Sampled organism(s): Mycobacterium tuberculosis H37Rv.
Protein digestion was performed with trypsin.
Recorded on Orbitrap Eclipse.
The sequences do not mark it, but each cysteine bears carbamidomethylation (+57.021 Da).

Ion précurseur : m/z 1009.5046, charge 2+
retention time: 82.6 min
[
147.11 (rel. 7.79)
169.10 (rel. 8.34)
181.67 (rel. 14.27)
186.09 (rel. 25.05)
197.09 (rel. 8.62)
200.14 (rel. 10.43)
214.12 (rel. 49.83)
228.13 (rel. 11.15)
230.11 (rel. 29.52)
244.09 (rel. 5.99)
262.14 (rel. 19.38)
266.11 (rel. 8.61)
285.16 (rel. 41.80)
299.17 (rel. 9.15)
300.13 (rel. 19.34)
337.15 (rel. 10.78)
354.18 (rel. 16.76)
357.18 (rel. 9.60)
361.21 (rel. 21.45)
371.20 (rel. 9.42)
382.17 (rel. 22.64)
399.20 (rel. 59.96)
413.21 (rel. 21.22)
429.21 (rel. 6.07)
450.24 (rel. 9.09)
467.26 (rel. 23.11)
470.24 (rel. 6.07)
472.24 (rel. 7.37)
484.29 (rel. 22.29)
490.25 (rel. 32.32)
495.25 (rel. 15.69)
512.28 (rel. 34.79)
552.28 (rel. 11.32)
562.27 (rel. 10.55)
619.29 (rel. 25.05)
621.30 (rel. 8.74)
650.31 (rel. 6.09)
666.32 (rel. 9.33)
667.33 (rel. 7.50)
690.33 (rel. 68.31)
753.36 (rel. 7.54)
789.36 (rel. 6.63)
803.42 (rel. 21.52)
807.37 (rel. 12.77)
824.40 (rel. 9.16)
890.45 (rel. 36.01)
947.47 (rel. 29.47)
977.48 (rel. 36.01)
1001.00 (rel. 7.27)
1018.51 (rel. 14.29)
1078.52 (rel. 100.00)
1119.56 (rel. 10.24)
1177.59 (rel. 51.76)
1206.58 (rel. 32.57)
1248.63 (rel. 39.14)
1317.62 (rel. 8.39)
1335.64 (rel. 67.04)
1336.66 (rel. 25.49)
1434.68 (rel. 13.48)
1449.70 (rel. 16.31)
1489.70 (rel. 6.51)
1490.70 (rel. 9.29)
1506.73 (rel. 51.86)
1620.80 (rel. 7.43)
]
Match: VNANIGNSAVTSSIAEEVDK
Match confidence: 99%
PTMs: none
Theoretical neutral mass: 2016.9964 Da
Mass error: -0.9 ppm
Matched intensity: 70%
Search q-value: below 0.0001
From protein: Phosphomethylpyrimidine synthase (thiC, P9WG79)
Taxon: Mycobacterium tuberculosis
Explained peaks: y10 1078.52, y6 690.33, b4 399.20, y15 1506.73, y11 1177.59, b2 214.12, b3 285.16, y12 1248.63, y8 890.45, y9 977.48, b5 512.28, y4 490.25, int. NA 186.09, y5 619.29, b4-NH3 382.17, a5 484.29, y7 803.42, y3 361.21, int. NANI 413.21, y2 262.14, int. NAN 300.13, y14 1449.70, b5-NH3 495.25, b6-NH3 552.28, int. NI 228.13, int. NI-CO 200.14, a4 371.20, b7-NH3 666.32, y15-NH3 iso1 1490.70, b9-NH3 824.40, int. ANI 299.17, b2-NH3 197.09, y1 147.11, b8-NH3 753.36, y4-H2O 472.24, prec-NH3++ 1001.00, y15-NH3 1489.70